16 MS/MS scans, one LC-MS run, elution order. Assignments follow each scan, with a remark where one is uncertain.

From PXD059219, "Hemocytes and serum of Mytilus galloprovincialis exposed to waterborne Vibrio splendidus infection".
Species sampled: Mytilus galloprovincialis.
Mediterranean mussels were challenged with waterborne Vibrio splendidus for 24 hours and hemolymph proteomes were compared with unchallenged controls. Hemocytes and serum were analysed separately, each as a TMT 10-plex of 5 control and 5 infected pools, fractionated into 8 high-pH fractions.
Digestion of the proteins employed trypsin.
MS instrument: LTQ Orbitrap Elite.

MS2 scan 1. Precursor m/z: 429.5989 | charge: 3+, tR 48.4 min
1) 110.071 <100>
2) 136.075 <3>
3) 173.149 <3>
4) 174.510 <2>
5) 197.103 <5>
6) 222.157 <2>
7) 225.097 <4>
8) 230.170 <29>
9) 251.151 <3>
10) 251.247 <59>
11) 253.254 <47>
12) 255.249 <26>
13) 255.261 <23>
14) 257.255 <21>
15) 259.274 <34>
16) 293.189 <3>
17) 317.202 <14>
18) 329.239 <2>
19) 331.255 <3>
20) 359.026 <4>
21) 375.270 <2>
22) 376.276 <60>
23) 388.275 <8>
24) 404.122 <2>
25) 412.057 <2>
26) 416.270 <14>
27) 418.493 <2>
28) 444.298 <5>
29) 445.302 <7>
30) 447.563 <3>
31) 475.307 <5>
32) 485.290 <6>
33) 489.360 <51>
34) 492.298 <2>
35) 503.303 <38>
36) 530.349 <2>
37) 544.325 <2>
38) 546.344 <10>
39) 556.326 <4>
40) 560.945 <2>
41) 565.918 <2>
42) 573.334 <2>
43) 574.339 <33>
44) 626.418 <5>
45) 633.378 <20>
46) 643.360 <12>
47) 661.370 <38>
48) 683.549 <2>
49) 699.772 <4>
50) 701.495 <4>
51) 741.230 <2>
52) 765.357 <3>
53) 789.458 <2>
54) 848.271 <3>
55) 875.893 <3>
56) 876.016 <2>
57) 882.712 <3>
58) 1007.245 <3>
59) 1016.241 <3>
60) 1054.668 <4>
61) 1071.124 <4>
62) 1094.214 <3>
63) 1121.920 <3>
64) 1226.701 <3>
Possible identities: {"(tmt)-SVSASHIK(tmt)": "95%"}
Formula: C51[13C]8H101N13[15N]2O16; Intensity explained: 59%; Cleavages seen: 7 of 7; From protein: PFL domain-containing protein (MGAL_10B084225, A0A8B6H7L8); Residues: 444-451; Neutral mass: 1285.775 Da; Order not fixed by the main ion series: none
Matched peaks: 110.071: imm. H | 197.103: internal SH-CO | 225.097: internal SH | 230.170: whole tag | 251.151: internal HI | 317.202: b1 | 376.276: y1 | 388.275: a2 | 416.270: b2 | 475.307: a3 | 485.290: b3-H2O | 489.360: y2 | 503.303: b3 | 546.344: a4 | 556.326: b4-H2O | 574.339: b4 | 626.418: y3 | 633.378: a5 | 643.360: b5-H2O | 661.370: b5

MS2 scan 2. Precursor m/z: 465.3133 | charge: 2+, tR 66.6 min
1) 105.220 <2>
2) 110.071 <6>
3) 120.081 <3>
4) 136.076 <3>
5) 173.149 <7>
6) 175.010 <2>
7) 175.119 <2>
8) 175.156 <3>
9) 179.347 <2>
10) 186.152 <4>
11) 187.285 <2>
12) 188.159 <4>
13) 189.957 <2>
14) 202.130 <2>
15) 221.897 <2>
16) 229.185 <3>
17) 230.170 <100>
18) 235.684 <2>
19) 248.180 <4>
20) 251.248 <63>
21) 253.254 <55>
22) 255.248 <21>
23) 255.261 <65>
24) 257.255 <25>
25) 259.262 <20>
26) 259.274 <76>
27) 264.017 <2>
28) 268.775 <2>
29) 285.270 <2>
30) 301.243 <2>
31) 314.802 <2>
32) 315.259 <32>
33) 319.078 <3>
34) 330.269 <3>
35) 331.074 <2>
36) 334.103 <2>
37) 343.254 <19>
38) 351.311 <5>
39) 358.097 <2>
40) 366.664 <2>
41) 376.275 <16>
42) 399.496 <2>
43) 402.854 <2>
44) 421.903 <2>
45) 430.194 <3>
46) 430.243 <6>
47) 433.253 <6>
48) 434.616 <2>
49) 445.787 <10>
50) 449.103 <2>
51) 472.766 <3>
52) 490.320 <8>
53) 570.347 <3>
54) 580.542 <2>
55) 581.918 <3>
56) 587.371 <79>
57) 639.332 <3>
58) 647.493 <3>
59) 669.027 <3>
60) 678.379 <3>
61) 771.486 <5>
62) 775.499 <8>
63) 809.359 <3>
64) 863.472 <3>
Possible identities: unidentified
Neutral mass: 928.612 Da

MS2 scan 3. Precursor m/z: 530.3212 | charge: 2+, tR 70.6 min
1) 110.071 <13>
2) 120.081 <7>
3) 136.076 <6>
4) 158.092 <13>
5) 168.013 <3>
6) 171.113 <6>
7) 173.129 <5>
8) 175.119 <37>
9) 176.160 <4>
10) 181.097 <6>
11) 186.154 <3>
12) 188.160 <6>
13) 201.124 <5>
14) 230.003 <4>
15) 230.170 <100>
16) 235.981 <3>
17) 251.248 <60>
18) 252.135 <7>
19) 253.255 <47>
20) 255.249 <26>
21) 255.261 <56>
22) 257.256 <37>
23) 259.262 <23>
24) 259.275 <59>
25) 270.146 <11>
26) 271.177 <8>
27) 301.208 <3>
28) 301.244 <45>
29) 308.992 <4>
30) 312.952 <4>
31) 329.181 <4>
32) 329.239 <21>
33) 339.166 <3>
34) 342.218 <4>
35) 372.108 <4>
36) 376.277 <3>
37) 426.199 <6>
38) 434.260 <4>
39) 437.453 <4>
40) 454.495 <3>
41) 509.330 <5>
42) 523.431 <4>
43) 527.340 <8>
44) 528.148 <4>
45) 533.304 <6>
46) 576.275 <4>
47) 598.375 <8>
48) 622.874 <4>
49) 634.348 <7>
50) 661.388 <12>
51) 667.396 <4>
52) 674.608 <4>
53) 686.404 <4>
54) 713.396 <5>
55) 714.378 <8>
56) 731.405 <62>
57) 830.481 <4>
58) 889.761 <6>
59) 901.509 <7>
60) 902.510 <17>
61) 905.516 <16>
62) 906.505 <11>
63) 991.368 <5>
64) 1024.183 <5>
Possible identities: {"(tmt)-VPTASSLR": "85%"}
Formula: C43[13C]4H83N12[15N]O14; Intensity explained: 40%; Cleavages seen: 5 of 7; From protein: Microtubule-associated protein 1 (MGAL_10B001951, A0A8B6FCP0); Residues: 571-578; Neutral mass: 1058.628 Da; Order not fixed by the main ion series: S5-L7
Matched peaks: 158.092: y1-NH3 | 175.119: y1 | 230.170: whole tag | 252.135: internal PTA-H2O | 270.146: internal PTA | 271.177: y2-NH3 | 301.244: a1 | 329.239: b1 | 509.330: b3-H2O | 527.340: b3 | 533.304: y5 | 598.375: b4 | 634.348: y6 | 667.396: b5-H2O | 713.396: y7-H2O | 714.378: y7-NH3 | 731.405: y7

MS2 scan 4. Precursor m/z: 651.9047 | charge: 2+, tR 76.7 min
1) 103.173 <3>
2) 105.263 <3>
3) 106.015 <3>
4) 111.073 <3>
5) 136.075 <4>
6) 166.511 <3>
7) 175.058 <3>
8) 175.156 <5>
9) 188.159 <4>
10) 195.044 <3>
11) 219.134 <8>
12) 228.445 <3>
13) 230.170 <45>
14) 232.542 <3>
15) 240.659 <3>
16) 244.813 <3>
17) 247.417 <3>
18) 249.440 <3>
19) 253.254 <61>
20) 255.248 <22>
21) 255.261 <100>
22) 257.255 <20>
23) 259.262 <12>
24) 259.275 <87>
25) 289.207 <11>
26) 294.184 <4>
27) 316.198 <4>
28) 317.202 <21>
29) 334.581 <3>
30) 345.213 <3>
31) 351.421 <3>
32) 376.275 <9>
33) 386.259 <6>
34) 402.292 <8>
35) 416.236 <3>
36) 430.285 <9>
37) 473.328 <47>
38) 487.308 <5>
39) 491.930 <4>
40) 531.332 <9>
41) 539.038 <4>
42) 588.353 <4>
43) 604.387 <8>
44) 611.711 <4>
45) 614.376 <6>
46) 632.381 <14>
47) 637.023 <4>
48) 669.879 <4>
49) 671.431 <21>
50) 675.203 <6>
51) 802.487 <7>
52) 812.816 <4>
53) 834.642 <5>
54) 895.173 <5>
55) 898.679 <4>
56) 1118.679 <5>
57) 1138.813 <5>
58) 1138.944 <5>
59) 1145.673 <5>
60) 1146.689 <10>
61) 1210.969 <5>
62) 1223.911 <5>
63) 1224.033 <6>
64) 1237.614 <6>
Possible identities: {"(tmt)-SLTTPTPK(tmt)": "80%"}
Neutral mass: 1301.795 Da
Matched peaks: 230.170: whole tag | 289.207: a1 | 317.202: b1 | 376.275: y1 | 402.292: a2 | 430.285: b2 | 473.328: y2 | 531.332: b3 | 604.387: a4 | 614.376: b4-H2O | 632.381: b4 | 671.431: y4

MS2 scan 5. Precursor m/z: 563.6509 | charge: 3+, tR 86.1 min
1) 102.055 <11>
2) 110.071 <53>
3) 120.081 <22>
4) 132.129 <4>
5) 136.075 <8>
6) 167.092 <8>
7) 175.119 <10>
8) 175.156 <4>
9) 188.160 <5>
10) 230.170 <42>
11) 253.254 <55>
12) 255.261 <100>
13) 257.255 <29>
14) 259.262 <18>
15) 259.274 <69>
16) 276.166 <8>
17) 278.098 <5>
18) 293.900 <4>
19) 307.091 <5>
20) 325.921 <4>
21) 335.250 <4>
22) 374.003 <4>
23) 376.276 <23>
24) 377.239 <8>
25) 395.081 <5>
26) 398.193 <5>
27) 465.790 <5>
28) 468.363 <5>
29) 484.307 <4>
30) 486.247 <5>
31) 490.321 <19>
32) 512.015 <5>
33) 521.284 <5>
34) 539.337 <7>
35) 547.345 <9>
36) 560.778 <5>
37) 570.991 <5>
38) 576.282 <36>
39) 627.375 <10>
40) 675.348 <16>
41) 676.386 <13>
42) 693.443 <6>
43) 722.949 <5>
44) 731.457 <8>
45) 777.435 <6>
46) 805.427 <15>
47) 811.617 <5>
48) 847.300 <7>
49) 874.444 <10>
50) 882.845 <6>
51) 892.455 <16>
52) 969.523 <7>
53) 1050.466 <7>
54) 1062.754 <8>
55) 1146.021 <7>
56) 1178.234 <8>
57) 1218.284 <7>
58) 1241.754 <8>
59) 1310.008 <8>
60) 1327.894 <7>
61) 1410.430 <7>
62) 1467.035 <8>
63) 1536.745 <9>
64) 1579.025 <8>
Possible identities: {"(tmt)-FIGEESVAGGHK(tmt)": "90%"}
Formula: C70[13C]8H123N17[15N]2O22; Intensity explained: 30%; Cleavages seen: 8 of 11; From protein: Inositol-1-monophosphatase (MGAL_10B085758, A0A8B6HF76); Residues: 53-64; Neutral mass: 1687.931 Da; Order not fixed by the main ion series: V7-A8, G9-H11
Matched peaks: 102.055: imm. E | 110.071: imm. H | 120.081: imm. F | 230.170: whole tag | 376.276: y1 | 377.239: b1 | 490.321: b2 | 547.345: b3 | 627.375: y4 | 676.386: b4 | 777.435: a5 | 805.427: b5 | 874.444: b6-H2O | 892.455: b6

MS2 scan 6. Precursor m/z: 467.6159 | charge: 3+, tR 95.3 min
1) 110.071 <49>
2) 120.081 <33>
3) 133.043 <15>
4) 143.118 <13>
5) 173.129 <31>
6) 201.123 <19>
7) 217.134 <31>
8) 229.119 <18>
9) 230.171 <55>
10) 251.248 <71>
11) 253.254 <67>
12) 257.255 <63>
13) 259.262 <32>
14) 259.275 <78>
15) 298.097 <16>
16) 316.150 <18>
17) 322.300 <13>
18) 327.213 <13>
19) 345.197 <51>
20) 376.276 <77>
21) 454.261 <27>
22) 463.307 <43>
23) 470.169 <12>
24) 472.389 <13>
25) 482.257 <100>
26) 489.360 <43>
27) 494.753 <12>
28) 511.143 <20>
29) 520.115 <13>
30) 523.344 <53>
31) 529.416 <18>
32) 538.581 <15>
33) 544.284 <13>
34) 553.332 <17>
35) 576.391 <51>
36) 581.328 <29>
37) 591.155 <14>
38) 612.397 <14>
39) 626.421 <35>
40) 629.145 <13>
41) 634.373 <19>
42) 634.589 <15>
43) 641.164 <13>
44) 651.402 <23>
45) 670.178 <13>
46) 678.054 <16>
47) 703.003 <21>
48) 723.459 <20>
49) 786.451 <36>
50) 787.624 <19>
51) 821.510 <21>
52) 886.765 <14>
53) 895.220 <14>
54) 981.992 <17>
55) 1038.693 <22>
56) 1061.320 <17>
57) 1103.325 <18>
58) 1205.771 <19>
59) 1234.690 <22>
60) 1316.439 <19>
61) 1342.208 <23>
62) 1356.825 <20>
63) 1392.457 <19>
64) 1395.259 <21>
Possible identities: {"(tmt)-DHVPFISK(tmt)": "95%"}
Formula: C60[13C]8H107N13[15N]2O16; Intensity explained: 31%; Cleavages seen: 7 of 7; From protein: Uncharacterized protein (MGAL_10B081404, A0A8B6EUJ0); Residues: 308-315; Neutral mass: 1399.826 Da; Order not fixed by the main ion series: none
Matched peaks: 110.071: imm. H | 120.081: imm. F | 230.171: whole tag | 345.197: b1 | 376.276: y1 | 454.261: a2 | 463.307: y2 | 482.257: b2 | 553.332: a3 | 576.391: y3 | 581.328: b3 | 723.459: y4

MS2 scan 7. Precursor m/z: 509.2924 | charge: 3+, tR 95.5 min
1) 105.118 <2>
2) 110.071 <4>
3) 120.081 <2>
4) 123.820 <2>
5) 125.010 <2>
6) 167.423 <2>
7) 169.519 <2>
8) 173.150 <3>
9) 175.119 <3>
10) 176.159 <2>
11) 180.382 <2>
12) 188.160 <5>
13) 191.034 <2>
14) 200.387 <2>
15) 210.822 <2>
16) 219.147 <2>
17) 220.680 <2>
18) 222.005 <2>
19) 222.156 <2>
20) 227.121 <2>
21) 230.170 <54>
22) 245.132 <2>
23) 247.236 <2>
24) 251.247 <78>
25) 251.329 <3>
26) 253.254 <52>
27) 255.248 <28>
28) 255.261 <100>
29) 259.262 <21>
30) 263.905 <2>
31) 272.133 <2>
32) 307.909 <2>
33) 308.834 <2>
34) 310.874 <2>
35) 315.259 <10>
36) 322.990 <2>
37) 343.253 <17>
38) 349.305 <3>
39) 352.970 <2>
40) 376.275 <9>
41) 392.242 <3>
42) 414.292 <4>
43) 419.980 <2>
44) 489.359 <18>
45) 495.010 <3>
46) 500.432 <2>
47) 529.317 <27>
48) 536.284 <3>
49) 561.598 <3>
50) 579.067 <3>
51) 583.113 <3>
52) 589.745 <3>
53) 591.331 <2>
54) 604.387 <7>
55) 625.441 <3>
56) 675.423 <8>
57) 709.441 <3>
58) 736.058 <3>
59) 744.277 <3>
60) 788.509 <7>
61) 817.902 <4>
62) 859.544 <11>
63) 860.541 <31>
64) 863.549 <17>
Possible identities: unknown
Neutral mass: 1524.855 Da

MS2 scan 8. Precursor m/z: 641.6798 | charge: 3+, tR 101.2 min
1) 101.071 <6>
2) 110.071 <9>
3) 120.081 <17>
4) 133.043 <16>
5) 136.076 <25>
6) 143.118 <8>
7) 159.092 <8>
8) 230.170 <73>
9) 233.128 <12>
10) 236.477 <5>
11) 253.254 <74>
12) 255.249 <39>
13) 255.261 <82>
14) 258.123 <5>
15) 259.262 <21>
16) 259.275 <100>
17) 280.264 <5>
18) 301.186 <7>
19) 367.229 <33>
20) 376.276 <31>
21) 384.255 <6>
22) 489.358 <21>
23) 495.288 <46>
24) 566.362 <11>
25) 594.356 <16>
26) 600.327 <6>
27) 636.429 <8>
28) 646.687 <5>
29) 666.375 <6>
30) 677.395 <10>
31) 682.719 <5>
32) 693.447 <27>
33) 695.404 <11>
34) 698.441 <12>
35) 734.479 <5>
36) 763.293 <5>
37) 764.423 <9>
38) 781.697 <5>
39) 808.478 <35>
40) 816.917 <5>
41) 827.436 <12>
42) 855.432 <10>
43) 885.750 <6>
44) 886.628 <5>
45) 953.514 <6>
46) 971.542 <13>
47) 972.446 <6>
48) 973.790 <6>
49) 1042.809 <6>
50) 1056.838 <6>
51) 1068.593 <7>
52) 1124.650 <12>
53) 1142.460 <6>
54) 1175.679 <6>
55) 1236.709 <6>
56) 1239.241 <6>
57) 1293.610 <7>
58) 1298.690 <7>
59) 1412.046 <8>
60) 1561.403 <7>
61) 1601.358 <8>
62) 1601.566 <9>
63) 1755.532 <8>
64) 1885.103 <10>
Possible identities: unknown
Neutral mass: 1922.018 Da

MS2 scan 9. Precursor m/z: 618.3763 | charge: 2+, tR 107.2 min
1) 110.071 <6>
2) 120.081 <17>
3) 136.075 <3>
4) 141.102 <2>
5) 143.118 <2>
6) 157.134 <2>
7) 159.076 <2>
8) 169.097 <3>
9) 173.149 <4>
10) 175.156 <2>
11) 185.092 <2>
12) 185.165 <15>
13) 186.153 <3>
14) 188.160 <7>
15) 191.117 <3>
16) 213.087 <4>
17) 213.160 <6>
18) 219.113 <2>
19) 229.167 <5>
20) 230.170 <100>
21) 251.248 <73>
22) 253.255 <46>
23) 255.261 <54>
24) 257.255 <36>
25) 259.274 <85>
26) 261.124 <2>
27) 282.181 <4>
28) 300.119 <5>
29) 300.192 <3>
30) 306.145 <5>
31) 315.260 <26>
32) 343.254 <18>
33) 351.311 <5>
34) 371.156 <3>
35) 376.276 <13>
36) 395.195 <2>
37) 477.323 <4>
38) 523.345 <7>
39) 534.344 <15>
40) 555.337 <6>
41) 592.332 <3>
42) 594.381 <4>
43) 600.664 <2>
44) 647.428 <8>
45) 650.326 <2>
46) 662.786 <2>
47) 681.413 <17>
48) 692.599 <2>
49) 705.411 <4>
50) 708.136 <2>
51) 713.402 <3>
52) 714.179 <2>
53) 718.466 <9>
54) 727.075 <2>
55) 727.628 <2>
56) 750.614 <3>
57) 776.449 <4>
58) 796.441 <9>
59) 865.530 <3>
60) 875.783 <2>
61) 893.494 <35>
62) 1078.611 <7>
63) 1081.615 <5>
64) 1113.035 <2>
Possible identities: {"(tmt)-LPDSAFK(tmt)": "90%"}
Formula: C52[13C]8H96N10[15N]2O15; Intensity explained: 37%; Cleavages seen: 6 of 6; From protein: Neurexin (MGAL_10B038868, A0A8B6DK71); Residues: 2022-2028; Neutral mass: 1234.738 Da; Order not fixed by the main ion series: none
Matched peaks: 120.081: imm. F | 230.170: whole tag | 300.119: internal PDS | 306.145: internal SAF | 315.260: a1 | 343.254: b1 | 371.156: internal PDSA | 376.276: y1 | 523.345: y2 | 555.337: b3 | 594.381: y3 | 681.413: y4 | 713.402: b5 | 796.441: y5 | 893.494: y6

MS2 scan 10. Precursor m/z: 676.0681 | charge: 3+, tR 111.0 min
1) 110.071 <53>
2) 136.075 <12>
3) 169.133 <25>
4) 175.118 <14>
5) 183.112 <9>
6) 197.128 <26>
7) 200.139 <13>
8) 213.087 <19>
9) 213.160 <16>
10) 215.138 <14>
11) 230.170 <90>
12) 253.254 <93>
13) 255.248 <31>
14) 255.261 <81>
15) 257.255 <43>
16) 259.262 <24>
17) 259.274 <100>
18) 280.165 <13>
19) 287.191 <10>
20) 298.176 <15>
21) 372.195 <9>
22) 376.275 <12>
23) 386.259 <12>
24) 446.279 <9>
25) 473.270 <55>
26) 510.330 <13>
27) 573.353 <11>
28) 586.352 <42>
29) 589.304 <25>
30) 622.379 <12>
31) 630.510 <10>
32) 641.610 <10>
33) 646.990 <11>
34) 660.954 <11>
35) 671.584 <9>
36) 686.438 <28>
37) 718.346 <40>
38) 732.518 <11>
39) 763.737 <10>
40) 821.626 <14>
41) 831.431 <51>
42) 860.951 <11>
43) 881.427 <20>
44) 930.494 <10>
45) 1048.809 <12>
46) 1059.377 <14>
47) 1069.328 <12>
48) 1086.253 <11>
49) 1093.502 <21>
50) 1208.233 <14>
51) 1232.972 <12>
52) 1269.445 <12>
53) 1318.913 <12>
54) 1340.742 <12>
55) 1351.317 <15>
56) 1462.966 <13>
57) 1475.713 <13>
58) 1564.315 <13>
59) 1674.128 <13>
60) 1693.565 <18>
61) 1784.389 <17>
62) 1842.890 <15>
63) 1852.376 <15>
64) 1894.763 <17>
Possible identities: no confident match
Neutral mass: 2025.182 Da

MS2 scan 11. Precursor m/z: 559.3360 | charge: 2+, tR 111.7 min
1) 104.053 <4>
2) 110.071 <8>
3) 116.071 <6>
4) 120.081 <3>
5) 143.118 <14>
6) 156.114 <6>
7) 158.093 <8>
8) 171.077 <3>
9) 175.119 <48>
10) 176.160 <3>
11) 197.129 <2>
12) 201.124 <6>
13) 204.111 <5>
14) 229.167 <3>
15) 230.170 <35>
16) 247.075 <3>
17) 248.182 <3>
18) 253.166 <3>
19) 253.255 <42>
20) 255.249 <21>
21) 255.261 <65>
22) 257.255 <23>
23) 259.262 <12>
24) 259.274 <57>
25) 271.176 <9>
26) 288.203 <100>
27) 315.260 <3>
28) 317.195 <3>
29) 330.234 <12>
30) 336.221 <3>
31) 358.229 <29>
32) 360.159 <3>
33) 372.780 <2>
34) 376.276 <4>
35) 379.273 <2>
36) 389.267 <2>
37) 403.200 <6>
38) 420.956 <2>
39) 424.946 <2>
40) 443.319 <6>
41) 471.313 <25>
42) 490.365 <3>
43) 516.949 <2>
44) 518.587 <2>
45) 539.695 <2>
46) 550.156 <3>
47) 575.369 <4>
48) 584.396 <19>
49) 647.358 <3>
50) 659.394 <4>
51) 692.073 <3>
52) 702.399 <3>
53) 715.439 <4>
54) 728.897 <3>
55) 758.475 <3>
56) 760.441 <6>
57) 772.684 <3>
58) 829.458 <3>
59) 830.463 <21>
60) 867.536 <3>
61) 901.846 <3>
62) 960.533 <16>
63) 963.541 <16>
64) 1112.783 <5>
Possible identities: {"(tmt)-QILMDIR": "80%"}
Neutral mass: 1116.657 Da
Matched peaks: 104.053: imm. M | 158.093: y1-NH3 | 175.119: y1 | 230.170: whole tag | 247.075: internal MD | 271.176: y2-NH3 | 288.203: y2 | 330.234: a1 | 358.229: b1 | 360.159: internal LMD | 443.319: a2 | 471.313: b2 | 584.396: b3 | 647.358: y5 | 715.439: b4 | 760.441: y6 | 830.463: b5

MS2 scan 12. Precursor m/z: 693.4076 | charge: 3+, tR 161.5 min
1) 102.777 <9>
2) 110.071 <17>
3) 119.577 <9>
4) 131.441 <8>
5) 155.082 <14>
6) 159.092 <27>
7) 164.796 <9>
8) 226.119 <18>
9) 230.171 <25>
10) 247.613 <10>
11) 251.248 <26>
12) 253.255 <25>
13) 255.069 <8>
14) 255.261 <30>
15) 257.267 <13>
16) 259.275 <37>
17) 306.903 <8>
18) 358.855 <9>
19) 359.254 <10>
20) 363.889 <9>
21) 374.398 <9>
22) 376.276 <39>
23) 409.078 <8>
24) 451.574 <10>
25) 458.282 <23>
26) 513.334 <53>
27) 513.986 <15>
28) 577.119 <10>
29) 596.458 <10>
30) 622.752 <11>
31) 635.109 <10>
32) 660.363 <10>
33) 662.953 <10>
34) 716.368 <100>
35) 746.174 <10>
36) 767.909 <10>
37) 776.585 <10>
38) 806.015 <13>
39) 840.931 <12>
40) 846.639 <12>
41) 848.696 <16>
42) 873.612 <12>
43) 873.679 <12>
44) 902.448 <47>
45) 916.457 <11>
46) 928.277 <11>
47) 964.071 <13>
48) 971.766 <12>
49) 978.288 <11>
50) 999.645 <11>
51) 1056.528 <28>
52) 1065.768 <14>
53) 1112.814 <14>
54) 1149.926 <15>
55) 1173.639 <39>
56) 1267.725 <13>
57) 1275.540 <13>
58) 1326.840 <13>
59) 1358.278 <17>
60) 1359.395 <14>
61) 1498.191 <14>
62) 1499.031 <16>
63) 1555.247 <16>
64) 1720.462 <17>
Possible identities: {"(tmt)-IDEEWPGAVILLHK(tmt)": "75%"}
Neutral mass: 2077.201 Da
Matched peaks: 110.071: imm. H | 159.092: imm. W | 226.119: internal PGA | 230.171: whole tag | 359.254: y1-NH3 | 376.276: y1 | 458.282: b2 | 513.334: y2 | 716.368: b4 | 902.448: b5 | 1056.528: b7

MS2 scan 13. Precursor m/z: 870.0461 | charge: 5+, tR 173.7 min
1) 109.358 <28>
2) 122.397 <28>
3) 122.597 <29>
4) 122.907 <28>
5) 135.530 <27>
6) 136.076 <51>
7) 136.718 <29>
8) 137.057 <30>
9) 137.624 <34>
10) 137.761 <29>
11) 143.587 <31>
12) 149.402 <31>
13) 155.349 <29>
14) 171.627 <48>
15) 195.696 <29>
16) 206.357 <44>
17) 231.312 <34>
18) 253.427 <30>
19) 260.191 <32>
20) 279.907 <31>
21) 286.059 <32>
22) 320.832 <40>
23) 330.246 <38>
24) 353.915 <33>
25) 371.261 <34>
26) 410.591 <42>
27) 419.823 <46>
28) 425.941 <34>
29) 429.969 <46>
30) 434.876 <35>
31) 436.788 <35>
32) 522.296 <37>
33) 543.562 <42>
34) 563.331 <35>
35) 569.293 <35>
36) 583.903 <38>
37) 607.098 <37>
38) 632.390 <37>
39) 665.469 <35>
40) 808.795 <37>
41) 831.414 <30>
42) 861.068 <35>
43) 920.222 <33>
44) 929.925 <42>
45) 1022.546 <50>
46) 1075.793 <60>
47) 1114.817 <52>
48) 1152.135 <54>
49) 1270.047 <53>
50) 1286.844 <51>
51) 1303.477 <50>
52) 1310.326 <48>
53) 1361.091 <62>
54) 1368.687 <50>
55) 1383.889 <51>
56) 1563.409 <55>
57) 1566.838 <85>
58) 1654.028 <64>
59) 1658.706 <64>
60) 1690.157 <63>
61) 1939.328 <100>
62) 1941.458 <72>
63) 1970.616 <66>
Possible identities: {"(tmt)-DTGTEIFC(cam)IM(ox)C(cam)TSITRVMERQLADFLSEGIYSK(tmt)": "30%", "(tmt)-DTGTEIFC(cam)IMC(cam)TSITRVM(ox)ERQLADFLSEGIYSK(tmt)": "25%"}
Neutral mass: 4345.194 Da
Matched peaks under the best match: 136.076: imm. Y | 563.331: y8++

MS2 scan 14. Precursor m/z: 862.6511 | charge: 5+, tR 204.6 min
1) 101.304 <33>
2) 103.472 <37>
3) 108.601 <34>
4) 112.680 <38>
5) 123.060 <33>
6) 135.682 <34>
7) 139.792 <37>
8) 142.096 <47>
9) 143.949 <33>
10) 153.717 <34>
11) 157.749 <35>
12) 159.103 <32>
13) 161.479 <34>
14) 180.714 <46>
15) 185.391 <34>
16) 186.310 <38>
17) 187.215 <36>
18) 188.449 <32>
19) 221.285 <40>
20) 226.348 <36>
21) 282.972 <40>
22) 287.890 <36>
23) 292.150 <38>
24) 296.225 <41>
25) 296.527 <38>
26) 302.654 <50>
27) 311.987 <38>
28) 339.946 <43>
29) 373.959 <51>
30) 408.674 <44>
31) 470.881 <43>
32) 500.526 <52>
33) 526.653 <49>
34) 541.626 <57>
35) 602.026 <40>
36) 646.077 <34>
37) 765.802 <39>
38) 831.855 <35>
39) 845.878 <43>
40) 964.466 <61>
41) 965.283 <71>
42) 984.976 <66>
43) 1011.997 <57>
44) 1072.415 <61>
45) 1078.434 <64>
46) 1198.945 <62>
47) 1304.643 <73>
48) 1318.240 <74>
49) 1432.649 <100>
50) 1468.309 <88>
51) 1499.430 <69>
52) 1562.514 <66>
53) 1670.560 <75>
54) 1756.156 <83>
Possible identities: none found
Neutral mass: 4308.219 Da

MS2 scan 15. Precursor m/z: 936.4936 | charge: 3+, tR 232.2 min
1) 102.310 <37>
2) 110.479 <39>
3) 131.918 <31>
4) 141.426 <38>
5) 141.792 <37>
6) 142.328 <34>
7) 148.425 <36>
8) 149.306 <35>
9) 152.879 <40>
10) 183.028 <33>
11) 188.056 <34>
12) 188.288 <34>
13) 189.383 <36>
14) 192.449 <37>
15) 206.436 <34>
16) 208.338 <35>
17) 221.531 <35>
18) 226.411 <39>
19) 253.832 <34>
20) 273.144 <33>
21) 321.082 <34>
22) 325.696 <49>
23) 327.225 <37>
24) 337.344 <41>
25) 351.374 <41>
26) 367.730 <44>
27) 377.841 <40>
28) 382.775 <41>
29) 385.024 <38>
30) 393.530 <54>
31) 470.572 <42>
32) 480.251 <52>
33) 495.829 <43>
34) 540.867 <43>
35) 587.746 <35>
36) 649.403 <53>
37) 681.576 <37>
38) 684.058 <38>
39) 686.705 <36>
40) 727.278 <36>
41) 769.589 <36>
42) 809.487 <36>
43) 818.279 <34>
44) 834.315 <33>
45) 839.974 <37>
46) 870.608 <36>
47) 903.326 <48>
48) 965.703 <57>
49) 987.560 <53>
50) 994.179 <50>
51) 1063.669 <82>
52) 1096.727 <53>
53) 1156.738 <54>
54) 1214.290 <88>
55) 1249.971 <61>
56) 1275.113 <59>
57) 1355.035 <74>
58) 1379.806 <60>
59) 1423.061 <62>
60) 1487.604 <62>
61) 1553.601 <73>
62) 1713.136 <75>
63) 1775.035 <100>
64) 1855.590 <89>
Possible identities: unknown
Neutral mass: 2806.459 Da

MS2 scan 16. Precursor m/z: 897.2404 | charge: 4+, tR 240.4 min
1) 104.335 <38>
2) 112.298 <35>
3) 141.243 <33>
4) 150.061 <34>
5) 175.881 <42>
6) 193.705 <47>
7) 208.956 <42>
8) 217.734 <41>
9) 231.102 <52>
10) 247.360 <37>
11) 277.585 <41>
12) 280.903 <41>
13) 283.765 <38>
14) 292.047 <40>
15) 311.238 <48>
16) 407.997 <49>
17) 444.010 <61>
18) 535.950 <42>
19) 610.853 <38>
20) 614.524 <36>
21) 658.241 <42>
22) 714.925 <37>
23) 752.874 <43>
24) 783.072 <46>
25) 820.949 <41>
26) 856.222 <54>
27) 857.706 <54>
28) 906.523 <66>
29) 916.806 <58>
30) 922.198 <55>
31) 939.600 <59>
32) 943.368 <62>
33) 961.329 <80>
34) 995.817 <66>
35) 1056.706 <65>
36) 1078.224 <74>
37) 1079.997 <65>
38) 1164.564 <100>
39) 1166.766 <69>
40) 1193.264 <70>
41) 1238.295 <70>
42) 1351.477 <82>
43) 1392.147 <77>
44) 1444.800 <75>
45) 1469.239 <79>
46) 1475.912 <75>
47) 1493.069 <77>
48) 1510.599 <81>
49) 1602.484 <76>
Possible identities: unknown
Neutral mass: 3584.932 Da